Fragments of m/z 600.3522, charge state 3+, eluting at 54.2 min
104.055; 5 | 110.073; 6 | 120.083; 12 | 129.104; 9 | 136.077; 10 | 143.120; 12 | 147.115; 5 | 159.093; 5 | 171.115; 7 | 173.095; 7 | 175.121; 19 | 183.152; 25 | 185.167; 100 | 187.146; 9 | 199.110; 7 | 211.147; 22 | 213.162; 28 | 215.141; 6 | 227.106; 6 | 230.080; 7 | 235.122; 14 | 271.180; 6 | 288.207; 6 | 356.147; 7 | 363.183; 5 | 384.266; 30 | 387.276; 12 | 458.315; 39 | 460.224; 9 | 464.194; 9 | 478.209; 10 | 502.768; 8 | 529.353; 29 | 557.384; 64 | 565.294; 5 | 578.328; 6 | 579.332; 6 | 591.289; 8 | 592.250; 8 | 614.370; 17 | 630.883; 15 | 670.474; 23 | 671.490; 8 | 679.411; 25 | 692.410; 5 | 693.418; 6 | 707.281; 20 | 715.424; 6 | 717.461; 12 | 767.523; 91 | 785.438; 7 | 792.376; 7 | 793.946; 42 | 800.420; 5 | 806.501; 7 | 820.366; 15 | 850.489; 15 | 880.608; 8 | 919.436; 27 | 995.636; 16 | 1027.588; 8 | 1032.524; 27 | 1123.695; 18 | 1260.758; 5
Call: VIDNPHQDIPLVAVLR, 0.99
Molecular formula: C81H135N23O23 | Theoretical neutral mass: 1798.0101 Da | Precursor mass error: +13.7 ppm | Matched intensity: 74% | Bond coverage: 14 of 15 | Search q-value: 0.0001 | From protein: ATP-dependent helicase/nuclease subunit A (addA, A0A9Q3SWN8) | Residues: 628-643 | Taxon: Leuconostoc gasicomitatum | Neutral mass: 1798.035 Da
Peak labels:
110.073 → imm. H
143.120 → internal VA-CO
171.115 → internal VA
175.121 → y1
183.152 → internal IP-CO
185.167 → a2
211.147 → internal IP
213.162 → b2
230.080 → internal DN
235.122 → internal PH
271.180 → y2-NH3
288.207 → y2
363.183 → internal PHQ
384.266 → y7++
387.276 → y3
458.315 → y4
460.224 → b8++
464.194 → internal DNPH
478.209 → internal PHQD
557.384 → y5
565.294 → b10++
630.883 → y11++
670.474 → y6
679.411 → y12++
767.523 → y7
785.438 → y14-NH3++
793.946 → y14++
850.489 → y15++
880.608 → y8
919.436 → b8
995.636 → y9
1032.524 → b9
1123.695 → y10
1260.758 → y11

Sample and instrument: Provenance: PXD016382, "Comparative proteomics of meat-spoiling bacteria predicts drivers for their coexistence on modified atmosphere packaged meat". The sample: material: bacterial cells; medium: meat simulation medium; time: exponential growth phase. Protein digestion was performed with trypsin. Mass spectrometer Q Exactive HF-X, fragmentation HCD.